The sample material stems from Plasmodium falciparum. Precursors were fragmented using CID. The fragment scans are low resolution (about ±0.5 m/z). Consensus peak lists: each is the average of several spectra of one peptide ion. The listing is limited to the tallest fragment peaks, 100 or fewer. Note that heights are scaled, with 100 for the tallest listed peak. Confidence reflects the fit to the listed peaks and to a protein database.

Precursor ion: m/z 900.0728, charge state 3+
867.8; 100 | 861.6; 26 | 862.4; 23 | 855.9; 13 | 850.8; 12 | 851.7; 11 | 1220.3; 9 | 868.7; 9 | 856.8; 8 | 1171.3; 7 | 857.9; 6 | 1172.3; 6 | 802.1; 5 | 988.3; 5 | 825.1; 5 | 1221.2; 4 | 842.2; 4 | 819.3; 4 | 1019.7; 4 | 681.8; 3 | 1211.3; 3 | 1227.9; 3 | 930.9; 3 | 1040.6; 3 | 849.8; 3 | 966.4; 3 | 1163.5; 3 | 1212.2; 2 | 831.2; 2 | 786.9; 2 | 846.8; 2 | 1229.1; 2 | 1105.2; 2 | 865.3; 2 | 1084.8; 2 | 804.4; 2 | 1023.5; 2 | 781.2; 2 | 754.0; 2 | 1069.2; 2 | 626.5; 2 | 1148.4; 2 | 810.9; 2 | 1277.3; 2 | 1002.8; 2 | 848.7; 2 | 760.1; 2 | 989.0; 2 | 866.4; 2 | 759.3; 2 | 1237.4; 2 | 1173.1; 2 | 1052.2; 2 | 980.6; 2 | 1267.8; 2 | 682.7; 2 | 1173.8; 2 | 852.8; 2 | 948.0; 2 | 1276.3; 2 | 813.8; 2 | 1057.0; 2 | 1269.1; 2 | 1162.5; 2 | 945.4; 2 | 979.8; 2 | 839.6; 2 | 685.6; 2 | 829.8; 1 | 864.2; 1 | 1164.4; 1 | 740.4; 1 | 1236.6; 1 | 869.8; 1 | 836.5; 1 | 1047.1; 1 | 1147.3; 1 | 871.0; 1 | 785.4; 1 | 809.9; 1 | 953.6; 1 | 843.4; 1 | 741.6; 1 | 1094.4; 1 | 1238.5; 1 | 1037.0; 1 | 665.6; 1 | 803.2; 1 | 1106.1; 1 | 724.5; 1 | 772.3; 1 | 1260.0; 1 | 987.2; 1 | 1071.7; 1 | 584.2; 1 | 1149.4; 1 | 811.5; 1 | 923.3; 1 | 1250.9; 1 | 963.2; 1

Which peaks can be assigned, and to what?
1040.6 [y9] | 1220.3 [b21^2+] | 1023.5 [y9-17] | 1171.3 [b21-98^2+] | 1227.9 [b22-98^2+] | 867.8 [p-98^3+]

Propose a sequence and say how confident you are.
KKAS[+79.9663]NDNMNVFNNTSNVNHNDIK (prob. 0.95)

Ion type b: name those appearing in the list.
b21.